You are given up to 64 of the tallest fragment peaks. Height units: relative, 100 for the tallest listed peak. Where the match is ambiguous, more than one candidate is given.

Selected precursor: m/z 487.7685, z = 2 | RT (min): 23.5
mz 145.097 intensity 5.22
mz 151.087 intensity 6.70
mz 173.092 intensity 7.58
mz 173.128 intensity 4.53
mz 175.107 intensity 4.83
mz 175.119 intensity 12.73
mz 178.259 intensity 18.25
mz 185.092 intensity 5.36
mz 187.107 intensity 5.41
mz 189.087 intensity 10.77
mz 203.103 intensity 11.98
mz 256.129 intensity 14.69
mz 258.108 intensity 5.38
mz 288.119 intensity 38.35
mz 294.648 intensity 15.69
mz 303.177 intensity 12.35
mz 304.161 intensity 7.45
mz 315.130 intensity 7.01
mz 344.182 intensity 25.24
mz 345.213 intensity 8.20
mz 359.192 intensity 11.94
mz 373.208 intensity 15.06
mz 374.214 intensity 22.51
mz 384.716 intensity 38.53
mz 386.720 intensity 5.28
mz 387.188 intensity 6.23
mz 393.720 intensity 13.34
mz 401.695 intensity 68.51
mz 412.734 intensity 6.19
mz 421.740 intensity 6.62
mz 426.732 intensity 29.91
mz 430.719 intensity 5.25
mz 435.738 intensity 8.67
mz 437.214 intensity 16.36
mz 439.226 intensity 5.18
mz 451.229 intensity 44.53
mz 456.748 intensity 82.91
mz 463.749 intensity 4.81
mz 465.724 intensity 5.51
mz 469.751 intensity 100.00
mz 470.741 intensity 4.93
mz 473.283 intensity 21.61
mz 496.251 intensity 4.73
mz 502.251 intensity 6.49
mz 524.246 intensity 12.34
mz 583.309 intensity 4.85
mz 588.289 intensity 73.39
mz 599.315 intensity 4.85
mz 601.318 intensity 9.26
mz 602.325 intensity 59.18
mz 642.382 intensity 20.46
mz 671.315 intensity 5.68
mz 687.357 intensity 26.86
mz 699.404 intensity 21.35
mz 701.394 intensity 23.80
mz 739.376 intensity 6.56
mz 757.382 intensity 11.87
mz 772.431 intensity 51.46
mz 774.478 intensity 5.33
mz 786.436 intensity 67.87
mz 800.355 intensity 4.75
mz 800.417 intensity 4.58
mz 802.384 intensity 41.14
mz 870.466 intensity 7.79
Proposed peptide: TTAVEVAQR (prob. 0.99)
Elemental formula: C40H71N13O15
Calculated monoisotopic mass: 973.5193 Da
Explained intensity: 24%
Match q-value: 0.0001
Protein: SH3 domain-binding protein 4 (SH3BP4, Q9P0V3)
Precursor neutral mass: 973.522 Da
Order not fixed by the main ion series: none
Assigned peaks:
175.107,a(2)
175.119,y(1)
185.092,b(2)-H2O
203.103,b(2)
256.129,b(3)-H2O
303.177,y(2)
345.213,a(4)
373.208,b(4)
374.214,y(3)
386.720,y(7)++
473.283,y(4)
502.251,b(5)
583.309,b(6)-H2O
601.318,b(6)
602.325,y(5)
701.394,y(6)
772.431,y(7)
800.417,b(8)
Likely interfering peptide: TADVHFER [z=2] - b(2) 173.092, b(3) 288.119, y(2) 304.161, b(4) 387.188, y(3) 451.229, b(5) 524.246, y(4) 588.289, b(6) 671.315, y(5) 687.357, b(7) 800.355, y(6) 802.384

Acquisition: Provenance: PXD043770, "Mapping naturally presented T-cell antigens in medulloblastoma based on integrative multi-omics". The biological material was derived from Homo sapiens. Sample details: material: brain tumor tissue; clinical group: medulloblastoma; extract: HLA class I immunoprecipitation (W6/32). Prep note: protease digestion skipped. Mass spectrometer: Orbitrap Fusion Lumos. Fragmentation method: CID.